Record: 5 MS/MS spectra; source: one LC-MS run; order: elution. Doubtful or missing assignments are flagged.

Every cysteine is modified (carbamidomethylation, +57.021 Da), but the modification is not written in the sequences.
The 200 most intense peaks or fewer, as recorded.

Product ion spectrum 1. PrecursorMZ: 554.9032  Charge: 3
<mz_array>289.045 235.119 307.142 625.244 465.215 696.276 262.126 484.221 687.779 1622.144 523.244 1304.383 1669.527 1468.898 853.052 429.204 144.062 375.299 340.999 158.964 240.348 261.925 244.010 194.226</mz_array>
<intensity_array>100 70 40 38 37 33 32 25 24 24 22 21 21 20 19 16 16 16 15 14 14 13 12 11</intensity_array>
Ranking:
  CKPHVCGQACASCK, probability 0.90
Molecular formula: C64H107N23O21S4 | Bonds covered: 6 of 13 | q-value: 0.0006 | Source protein: Laminin subunit alpha-5 (LAMA5, O15230) | Cleavage: one end was not made by the enzyme
Fragment annotation: b4 2+ 262.126 | y2 307.142 | y4 465.215 | b8 2+ 484.221 | b4 523.244 | y5 625.244 | y12 2+ 687.779 | y6 696.276

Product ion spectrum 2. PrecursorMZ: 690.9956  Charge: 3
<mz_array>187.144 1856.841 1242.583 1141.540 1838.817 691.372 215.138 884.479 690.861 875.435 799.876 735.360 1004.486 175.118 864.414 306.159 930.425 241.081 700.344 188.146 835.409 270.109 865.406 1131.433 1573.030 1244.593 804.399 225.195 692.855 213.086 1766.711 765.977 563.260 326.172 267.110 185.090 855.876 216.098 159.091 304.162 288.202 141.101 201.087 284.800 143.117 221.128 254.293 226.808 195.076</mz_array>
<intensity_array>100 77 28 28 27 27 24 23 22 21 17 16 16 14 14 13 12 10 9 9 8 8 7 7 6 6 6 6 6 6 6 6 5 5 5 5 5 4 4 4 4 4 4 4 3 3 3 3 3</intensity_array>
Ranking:
  TLEEEAK[+27.9949]THEAQIQEMR, probability 0.90
Molecular formula: C85H139N25O33S | Bonds covered: 12 of 16 | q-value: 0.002 | Source protein: Myosin-9 (MYH9, P35579)
Fragment annotation: y1 175.118 | a2 187.144 | a2 M+1 188.146 | internal-EA 201.087 | b2 215.138 | internal-HE 267.110 | y2 306.159 | b3-H2O 326.172 | y4 563.260 | y12 2+ 735.360 | y13 2+ 799.876 | y6 804.399 | y14-NH3 2+ 855.876 | y14 2+ 864.414 | y7 875.435 | b8 930.425 | y8 1004.486 | y9 1141.540 | y10 1242.583 | y15-H2O 1838.817 | y15 1856.841

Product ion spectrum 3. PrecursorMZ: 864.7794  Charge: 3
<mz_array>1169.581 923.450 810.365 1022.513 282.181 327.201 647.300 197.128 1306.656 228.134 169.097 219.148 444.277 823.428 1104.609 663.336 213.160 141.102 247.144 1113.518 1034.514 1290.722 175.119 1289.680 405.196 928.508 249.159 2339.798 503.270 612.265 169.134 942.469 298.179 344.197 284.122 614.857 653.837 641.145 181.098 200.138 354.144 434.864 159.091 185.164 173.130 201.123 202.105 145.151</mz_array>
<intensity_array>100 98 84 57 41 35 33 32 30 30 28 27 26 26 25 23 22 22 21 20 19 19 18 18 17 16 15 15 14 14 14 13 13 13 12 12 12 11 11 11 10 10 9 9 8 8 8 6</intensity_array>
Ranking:
  PALPSTQQLSVDSVFVLYNQEEK, probability 0.90
Molecular formula: C116H182N28O39 | Bonds covered: 9 of 22 | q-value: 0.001 | Source protein: Nidogen-1 (NID1, P14543)
Fragment annotation: a2 141.102 | b2 169.097 | internal-LS-CO 173.130 | internal-VL-CO 185.164 | internal-LS 201.123 | internal-VL 213.160 | internal-VF-CO 219.148 | internal-VF 247.144 | b3 282.181 | y3 405.196 | y5 647.300 | y6 810.365 | b8 823.428 | y7 923.450 | y8 1022.513 | b11-H2O 1104.609 | y9 1169.581 | b13-H2O 1306.656

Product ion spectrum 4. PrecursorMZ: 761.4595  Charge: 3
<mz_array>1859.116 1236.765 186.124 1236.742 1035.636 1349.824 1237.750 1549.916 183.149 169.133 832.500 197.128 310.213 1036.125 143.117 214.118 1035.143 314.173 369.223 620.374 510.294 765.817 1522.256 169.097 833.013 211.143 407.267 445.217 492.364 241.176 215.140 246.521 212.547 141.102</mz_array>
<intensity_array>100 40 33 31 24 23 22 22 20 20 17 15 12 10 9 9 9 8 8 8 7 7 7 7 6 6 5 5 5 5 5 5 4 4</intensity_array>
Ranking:
  NVPLPVIAELPPK[+14.0157]VSVFVPPR, probability 0.35
Fragment annotation: internal-VP-CO 169.133 | internal-PL-CO 183.149 | a2 186.124 | internal-VP 197.128 | internal-PL 211.143 | b2 214.118 | internal-VPL 310.213 | y3 369.223 | internal-VPLP 407.267 | internal-PVIAE 510.294 | b6 620.374 | y11 1236.742 | y11 M+1 1237.750 | y12 1349.824 | y14 1549.916 | y17 1859.116

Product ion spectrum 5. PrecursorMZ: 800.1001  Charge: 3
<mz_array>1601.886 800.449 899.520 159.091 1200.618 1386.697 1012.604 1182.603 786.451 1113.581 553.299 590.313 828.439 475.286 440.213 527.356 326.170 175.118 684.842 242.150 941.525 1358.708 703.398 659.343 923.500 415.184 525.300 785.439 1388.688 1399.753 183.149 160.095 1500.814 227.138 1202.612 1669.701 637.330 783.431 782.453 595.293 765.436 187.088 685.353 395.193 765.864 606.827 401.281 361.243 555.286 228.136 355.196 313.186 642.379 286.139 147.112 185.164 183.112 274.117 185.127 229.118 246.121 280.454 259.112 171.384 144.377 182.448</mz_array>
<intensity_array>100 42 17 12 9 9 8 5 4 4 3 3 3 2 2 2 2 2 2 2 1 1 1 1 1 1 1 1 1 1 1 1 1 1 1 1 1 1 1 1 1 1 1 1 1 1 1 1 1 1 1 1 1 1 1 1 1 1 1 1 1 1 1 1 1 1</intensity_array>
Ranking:
  KVVSLN[+0.9840]GELGDSWIVPLDNLTK, probability 0.85
Molecular formula: C108H176N26O35 | Bonds covered: 13 of 21 | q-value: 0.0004 | Source protein: Podocalyxin (PODXL, O00592)
Fragment annotation: y1 147.112 | W immonium 159.091 | W immonium M+1 160.095 | internal-LN[+0.9840]G 286.139 | b6-NH3 2+ 313.186 | internal-PLD 326.170 | y3 361.243 | internal-LN[+0.9840]GE 415.184 | internal-PLDN 440.213 | y4 475.286 | b5 527.356 | internal-PLDNL 553.299 | y5 590.313 | b6 642.379 | b13-H2O 2+ 684.842 | y6 703.398 | y7-H2O 782.453 | y7-NH3 783.431 | a8 800.449 | b8 828.439 | y8 899.520 | b9 941.525 | y9 1012.604 | b11 1113.581 | b12-H2O 1182.603 | b12 1200.618 | b13 1386.697

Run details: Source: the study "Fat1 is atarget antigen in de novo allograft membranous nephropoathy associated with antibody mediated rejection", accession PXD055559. The material is from Homo sapiens. Sample conditions: material: kidney allograft glomeruli (laser-microdissected, FFPE). Protease: trypsin. The spectra were recorded on Q Exactive.